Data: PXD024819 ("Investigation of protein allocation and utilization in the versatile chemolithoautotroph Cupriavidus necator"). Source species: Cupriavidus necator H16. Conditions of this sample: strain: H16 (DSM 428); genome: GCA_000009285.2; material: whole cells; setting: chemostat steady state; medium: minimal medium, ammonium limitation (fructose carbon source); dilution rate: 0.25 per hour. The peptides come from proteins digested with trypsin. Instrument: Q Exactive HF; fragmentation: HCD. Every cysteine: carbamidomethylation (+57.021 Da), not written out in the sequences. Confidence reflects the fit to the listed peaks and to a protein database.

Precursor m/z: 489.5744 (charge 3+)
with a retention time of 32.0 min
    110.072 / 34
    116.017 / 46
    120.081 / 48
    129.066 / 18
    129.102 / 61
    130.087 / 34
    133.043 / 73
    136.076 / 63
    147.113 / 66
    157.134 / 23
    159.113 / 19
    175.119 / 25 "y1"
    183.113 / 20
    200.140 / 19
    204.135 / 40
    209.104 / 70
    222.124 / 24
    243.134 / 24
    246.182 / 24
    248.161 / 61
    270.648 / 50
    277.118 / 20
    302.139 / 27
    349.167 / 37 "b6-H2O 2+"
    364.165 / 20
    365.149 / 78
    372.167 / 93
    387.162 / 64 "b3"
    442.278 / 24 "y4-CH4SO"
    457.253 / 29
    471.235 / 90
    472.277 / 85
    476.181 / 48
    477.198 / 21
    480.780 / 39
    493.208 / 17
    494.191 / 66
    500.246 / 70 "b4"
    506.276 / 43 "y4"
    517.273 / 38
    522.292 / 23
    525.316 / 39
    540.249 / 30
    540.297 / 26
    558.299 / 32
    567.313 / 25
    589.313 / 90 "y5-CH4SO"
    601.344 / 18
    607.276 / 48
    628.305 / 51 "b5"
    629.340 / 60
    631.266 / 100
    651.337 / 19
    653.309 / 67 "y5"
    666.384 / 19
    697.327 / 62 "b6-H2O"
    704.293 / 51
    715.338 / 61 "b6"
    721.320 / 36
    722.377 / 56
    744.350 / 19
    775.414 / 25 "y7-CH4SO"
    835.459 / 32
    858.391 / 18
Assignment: RDDLQSVM(+15.99)AM(+15.99)LR
How sure: 0.99
Other possibilities: -
Mods: oxidation on M8 and oxidation on M10; Formula: C58H103N19O21S2; Calculated mass: 1465.7017 Da; Error: -0.2 ppm; Intensity explained: 22%; Cleavages seen: 7 of 11; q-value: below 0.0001; Protein's organism: Cupriavidus necator; Measured neutral mass: 1465.701 Da; Order not shown by the fragments: R1-D3, A9-L11
Further peaks fit a co-eluting peptide: RATQTAIAEFEVK [z=3] - y1 147.113, y2 246.182, b4 457.253, y4 522.292, b5 558.299, b6 629.340, y5 651.337, y6 722.377, y7 835.459